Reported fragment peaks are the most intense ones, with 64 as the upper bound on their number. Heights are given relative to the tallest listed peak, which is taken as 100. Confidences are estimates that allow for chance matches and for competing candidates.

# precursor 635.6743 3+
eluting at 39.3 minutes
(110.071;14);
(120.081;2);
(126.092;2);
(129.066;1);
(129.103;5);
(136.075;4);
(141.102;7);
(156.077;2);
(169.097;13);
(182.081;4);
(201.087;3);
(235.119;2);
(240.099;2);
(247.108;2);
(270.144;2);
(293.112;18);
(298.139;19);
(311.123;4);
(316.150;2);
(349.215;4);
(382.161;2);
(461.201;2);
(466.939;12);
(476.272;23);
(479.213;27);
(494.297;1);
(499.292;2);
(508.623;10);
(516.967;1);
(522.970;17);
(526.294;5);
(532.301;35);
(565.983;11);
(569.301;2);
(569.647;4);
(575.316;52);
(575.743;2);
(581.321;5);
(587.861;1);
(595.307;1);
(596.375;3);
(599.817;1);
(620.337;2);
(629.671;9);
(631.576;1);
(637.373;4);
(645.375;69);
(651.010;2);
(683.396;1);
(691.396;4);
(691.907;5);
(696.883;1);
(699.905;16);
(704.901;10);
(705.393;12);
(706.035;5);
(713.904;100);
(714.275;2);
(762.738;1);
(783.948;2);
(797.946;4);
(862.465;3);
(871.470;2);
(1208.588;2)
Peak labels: y1 = 182.081 | y2 = 311.123 | y3 = 382.161 | y4 = 479.213 | y11 = 1208.588 | b5 2+ = 349.215 | b10 2+ = 587.861 | b11 2+ = 645.375 | b12 2+ = 713.904 | b14 2+ = 797.946 | b15 2+ = 862.465 | y2-H2O = 293.112 | y4-H2O = 461.201 | b8-NH3 2+ = 494.297 | b12-H2O 2+ = 704.901 | b12-NH3 2+ = 705.393 | parent-H2O 3+ = 629.671 | internal PA-CO = 141.102 | internal PA = 169.097 | internal AE = 201.087 | internal HP = 235.119 | internal PAE = 298.139 | imm. H = 110.071 | imm. Y = 136.075
Best hit: KRQRQPPLLGDHPAEY (0.90)
Cleavages seen: 7 of 15 | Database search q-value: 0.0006 | Protein match: Heterogeneous nuclear ribonucleoprotein L (HNRNPL, P14866) | Residues: 302-317 | Measured neutral mass: 1904.001 Da | Cleavage: one end was not made by the enzyme | Order taken from the database: K1-Q5, P6-G10

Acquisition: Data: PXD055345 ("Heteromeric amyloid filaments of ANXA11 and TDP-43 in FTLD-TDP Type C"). Source organism: Homo sapiens. Experimental condition: material: prefrontal cortex, sarkosyl-insoluble filament extract; clinical group: FTLD-TDP type C; extract: sarkosyl-insoluble, chymotrypsin digest; fraction: 4. Digestion protease: chymotrypsin. Instrument: Q Exactive Plus (fragmentation by HCD).